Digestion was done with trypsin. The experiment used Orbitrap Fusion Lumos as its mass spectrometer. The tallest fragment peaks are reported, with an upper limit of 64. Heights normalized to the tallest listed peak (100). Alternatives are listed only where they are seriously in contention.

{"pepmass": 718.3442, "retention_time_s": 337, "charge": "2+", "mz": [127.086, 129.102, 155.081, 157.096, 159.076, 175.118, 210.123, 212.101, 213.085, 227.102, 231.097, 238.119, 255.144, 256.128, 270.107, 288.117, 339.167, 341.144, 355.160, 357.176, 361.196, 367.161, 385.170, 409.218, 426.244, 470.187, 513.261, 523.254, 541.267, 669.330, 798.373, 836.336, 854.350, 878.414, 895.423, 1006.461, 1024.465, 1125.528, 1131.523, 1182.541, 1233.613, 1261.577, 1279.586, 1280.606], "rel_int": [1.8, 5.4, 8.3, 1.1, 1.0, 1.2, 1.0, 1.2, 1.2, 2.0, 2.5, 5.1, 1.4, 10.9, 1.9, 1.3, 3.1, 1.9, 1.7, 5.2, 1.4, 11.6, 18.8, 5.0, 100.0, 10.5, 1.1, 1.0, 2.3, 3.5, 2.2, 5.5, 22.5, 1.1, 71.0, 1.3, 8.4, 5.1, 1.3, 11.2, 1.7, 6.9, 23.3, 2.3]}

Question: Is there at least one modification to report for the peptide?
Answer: None.

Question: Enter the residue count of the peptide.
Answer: Residues: 14.

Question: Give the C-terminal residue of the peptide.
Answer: R, that is, arginine.

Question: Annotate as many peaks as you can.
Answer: 127.086 -> PG-CO internal; 129.102 -> a2; 155.081 -> PG internal; 157.096 -> b2; 159.076 -> GT internal; 175.118 -> y1; 213.085 -> DP internal; 227.102 -> EP internal; 231.097 -> TE internal; 238.119 -> PGT-H2O internal; 255.144 -> y2-NH3; 256.128 -> PGT internal; 270.107 -> DPG internal; 288.117 -> GTE internal; 341.144 -> QDP internal; 355.160 -> PEQ internal; 367.161 -> DPGP internal; 385.170 -> PGTE internal; 409.218 -> y4-NH3; 426.244 -> y4; 470.187 -> PEQD internal; 523.254 -> b6-H2O; 541.267 -> b6; 669.330 -> y6; 798.373 -> y7; 878.414 -> y8-NH3; 895.423 -> b9; 1006.461 -> y9-H2O; 1024.465 -> y9; 1125.528 -> y10; 1182.541 -> y11; 1261.577 -> b13; 1279.586 -> y12

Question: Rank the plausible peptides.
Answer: {"GVPGTEPEQDPGPR": 0.99}

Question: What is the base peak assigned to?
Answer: m/z 426.244 is assigned as y4, that is, the last 4 residues (PGPR), charge 1+.